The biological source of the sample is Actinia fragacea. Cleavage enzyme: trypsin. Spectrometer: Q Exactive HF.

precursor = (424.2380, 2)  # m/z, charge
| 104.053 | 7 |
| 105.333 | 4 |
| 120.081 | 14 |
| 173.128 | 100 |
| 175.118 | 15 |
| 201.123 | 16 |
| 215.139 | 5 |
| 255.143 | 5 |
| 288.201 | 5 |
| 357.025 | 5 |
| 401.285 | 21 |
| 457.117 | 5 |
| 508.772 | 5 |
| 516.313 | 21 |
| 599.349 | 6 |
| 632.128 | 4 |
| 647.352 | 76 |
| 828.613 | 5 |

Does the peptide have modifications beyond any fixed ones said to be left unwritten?
No modifications to list.

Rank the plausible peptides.
SLMDLLR (confidence 99%)

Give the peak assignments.
104.053 imm(M), 173.128 a2, 175.118 y1, 201.123 b2, 288.201 y2, 401.285 y3, 516.313 y4, 647.352 y5